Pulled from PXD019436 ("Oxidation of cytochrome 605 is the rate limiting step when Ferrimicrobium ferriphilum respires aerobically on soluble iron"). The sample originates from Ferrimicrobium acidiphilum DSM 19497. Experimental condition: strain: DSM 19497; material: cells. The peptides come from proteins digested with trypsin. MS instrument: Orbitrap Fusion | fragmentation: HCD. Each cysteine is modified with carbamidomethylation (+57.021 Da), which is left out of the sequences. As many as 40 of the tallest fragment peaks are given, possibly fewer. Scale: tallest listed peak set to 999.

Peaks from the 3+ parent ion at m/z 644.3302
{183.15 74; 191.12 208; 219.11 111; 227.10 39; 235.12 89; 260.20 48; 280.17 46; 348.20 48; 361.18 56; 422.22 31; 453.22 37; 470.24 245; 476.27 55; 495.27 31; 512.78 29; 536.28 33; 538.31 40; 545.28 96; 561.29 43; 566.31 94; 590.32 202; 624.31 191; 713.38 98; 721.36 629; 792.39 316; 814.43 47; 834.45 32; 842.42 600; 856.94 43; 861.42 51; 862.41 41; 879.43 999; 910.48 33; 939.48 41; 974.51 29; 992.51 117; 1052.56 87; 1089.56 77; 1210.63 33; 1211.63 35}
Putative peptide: AFPHIFQ(deam)PLSAMNSQ(deam)IK, 95%
Molecular formula: C89H135N21O25S
Monoisotopic mass: 1929.9659 Da
Bond coverage: 12 of 16
Protein match: Uncharacterized protein (FEAC_18960, A0A0D8FVY4)
Protein positions: 647-663
Order taken from the database: A1-F2, P3-H4, S14-Q15, I16-K17
Peaks accounted for: 260.20 = y2 +IK, 476.27 = y4 +SQ(deam), 590.32 = y5 +N, 721.36 = y6 +M, 361.18 = y6^2, 792.39 = y7 +A, 879.43 = y8 +S, 992.51 = y9 +L, 1089.56 = y10 +P, 545.28 = y10^2, 856.94 = y15^2, 219.11 = b2 +AF, 453.22 = b4 +PH, 566.31 = b5 +I, 713.38 = b6 +F, 842.42 = b7 +Q(deam), 939.48 = b8 +P, 470.24 = b8^2, 1052.56 = b9 +L, 1210.63 = b11 +SA, 861.42 = y8-H2O, 862.41 = y8-NH3, 974.51 = y9-H2O, 536.28 = y10-H2O^2, 561.29 = b10-H2O^2, 191.12 = a2, 538.31 = a5, 814.43 = a7, 227.10 = Q(deam)P internal, 235.12 = PH internal, 348.20 = PHI internal, 495.27 = FPHI internal, 624.31 = PHIFQ(deam) internal, 1211.63 = b11 iso1